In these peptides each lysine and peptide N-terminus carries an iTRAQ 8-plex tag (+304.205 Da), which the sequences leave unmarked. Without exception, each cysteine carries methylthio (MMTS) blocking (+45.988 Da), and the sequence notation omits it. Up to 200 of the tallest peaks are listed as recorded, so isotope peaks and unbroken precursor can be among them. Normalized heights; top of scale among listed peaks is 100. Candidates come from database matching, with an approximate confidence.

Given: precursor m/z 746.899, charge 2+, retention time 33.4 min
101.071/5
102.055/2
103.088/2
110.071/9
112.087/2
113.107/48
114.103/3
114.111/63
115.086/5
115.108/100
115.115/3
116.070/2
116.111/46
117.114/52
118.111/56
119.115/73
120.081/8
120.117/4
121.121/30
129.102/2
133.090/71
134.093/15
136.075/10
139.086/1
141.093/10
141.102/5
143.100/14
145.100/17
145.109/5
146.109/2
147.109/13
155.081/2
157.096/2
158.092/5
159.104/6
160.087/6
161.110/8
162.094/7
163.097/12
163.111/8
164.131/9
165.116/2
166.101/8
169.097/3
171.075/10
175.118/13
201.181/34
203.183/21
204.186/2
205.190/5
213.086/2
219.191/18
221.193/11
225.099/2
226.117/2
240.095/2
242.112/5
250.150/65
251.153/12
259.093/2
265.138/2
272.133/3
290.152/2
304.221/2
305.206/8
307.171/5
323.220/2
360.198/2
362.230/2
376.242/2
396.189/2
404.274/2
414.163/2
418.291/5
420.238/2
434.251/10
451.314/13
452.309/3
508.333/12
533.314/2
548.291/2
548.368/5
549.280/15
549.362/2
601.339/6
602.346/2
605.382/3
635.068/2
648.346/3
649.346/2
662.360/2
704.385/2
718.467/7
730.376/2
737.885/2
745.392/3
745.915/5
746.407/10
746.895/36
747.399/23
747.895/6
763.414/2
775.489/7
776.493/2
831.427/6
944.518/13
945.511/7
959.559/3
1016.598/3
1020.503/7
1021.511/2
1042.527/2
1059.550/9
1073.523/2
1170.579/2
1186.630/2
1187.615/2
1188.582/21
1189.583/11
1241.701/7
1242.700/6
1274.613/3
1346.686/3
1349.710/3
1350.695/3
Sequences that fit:
#1 EDLTEQLANR | confident
Elemental formula: C55[13C]7H105N18[15N]O23; Theoretical neutral mass: 1491.7836 Da; Cleavages seen: 8 of 9; From protein: Uncharacterized protein (T4D_16471, A0A0V1FWF5); Measured neutral mass: 1491.783 Da; Order taken from the database: A8-N9
Ion assignments: y(1) at 175.12 | y(3) at 360.20 | y(5) at 601.34 | y(6) at 730.38 | y(7) at 831.43 | y(8) at 944.52 | y(9) at 1059.55 | b(1) at 434.25 | b(2) at 549.28 | b(3) at 662.36 | b(4) at 763.41 | b(6) at 1020.50 | y(1)-NH3 at 158.09 | y(2)-NH3 at 272.13 | y(9)-NH3 at 1042.53 | b(8)-H2O at 1186.63 | b(8)-NH3 at 1187.62 | parent-H2O^2 at 737.89 | parent^2 at 746.90 | immonium Q at 101.07 | immonium E at 102.06 | immonium R-NH3 at 112.09 | reporter ion at 113.11 | reporter ion at 114.10 | reporter ion at 114.11 | reporter ion at 115.11 | reporter ion at 115.12 | reporter ion at 116.11 | reporter ion at 117.11 | reporter ion at 118.11 | reporter ion at 119.12 | reporter ion at 120.12 | reporter ion at 121.12 | y(5) isotope at 602.35 | parent^2 isotope at 747.40 | parent^2 2nd isotope at 747.90 | b(6) isotope at 1021.51

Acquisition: Organism of origin: Trichinella pseudospiralis. Cleaved with trypsin. The experiment used Q Exactive as its mass spectrometer.